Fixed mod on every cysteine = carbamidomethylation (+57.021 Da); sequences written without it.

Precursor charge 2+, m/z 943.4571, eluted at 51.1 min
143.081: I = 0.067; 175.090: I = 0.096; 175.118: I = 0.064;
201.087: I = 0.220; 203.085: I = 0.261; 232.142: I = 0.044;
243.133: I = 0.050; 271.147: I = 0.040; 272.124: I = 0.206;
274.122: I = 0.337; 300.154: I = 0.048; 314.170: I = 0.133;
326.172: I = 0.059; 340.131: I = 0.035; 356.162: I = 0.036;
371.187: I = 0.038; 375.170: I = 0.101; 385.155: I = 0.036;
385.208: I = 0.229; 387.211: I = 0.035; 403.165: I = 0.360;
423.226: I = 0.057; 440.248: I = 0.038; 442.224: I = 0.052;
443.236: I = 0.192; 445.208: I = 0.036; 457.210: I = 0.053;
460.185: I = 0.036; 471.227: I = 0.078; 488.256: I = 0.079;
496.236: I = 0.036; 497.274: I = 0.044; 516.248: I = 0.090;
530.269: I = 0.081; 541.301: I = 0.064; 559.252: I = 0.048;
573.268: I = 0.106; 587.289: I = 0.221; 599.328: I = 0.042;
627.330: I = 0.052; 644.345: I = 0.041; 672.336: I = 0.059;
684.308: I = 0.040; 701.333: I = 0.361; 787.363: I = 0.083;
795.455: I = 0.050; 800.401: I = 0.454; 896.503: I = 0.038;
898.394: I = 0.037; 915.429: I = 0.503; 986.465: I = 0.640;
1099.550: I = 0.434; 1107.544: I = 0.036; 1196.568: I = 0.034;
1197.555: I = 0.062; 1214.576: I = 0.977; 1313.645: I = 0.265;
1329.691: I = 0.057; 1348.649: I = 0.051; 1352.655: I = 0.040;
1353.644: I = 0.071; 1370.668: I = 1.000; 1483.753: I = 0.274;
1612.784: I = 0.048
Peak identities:
- 175.118: y1 +R
- 232.142: y2 +G
- 443.236: y5 +GPG
- 530.269: y6 +S
- 587.289: y7 +G
- 701.333: y8 +N
- 800.401: y9 +V
- 915.429: y10 +D
- 986.465: y11 +A
- 1099.550: y12 +L
- 1214.576: y13 +D
- 1313.645: y14 +V
- 1370.668: y15 +G
- 1483.753: y16 +L
- 1612.784: y17 +E
- 203.085: b2 +MA
- 274.122: b3 +A
- 403.165: b4 +E
- 516.248: b5 +L
- 573.268: b6 +G
- 672.336: b7 +V
- 787.363: b8 +D
- 684.308: y8-NH3
- 898.394: y10-NH3
- 1196.568: y13-H2O
- 1197.555: y13-NH3
- 1352.655: y15-H2O
- 1353.644: y15-NH3
- 385.155: b4-H2O
- 175.090: a2
- 375.170: a4
- 488.256: a5
- 644.345: a7
- 143.081: AA internal
- 201.087: AE internal
- 243.133: EL internal
- 272.124: AAE internal
- 300.154: ELG internal
- 314.170: AEL internal
- 385.208: AAEL internal
First choice: MAAELGVDLADVNGSGPGGR [very strong]
Chemical formula: C77H128N24O29S
Monoisotopic mass: 1884.9000 Da
Error: -0.2 ppm
Intensity explained: 88%
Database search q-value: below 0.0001
Neutral mass: 1884.900 Da

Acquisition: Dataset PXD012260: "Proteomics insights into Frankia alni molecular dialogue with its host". Sample species: Frankia alni ACN14a. Sample details: strain: ACN14a. The protease here was trypsin. Instrument: Q Exactive.